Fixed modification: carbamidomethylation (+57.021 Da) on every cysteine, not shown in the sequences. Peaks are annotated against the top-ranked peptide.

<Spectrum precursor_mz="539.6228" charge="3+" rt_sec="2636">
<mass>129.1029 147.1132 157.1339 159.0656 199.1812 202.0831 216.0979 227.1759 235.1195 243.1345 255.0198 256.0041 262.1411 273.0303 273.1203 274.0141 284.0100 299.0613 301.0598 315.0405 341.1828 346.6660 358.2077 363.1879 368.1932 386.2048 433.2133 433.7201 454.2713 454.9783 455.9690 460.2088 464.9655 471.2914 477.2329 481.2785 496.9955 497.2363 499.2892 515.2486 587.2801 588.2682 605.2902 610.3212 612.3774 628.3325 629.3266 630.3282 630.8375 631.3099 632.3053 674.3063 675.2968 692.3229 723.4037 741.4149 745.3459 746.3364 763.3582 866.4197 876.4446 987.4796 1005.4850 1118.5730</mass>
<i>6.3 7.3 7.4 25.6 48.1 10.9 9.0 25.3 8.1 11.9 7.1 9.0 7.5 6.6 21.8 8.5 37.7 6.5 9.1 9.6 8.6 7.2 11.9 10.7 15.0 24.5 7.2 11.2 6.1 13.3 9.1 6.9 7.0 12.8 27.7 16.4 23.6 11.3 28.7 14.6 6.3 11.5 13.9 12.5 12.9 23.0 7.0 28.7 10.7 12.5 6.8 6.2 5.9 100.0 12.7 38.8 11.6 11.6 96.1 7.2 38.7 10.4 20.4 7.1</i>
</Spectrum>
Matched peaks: 147.1132: y1, 262.1411: y2, 363.1879: y3, 477.2329: y4, 605.2902: y5, 692.3229: y6, 346.6660: y6++, 763.3582: y7, 876.4446: y8, 1005.4850: y9, 1118.5730: y10, 227.1759: b2, 499.2892: b6, 612.3774: b7, 741.4149: b8, 129.1029: y1-H2O, 460.2088: y4-NH3, 587.2801: y5-H2O, 588.2682: y5-NH3, 674.3063: y6-H2O, 675.2968: y6-NH3, 745.3459: y7-H2O, 746.3364: y7-NH3, 987.4796: y9-H2O, 481.2785: b6-H2O, 723.4037: b8-H2O, 199.1812: a2, 471.2914: a6, 202.0831: internal-SGG, 216.0979: internal-SQ, 243.1345: internal-LE, 273.1203: internal-SGGA
Match: ILSGGALELASQNTDK 0.99
Elemental formula: C68H117N19O26
Monoisotopic mass: 1615.8417 Da
Mass error: +3.0 ppm
Bonds covered: 11 of 15
Protein match: Uncharacterized protein C19orf44 (C19orf44, Q9H6X5)
Protein's organism: Homo sapiens
Measured neutral mass: 1615.847 Da

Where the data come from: The biological material was derived from Homo sapiens. The sample was digested using trypsin. The peptide ions were fragmented by HCD.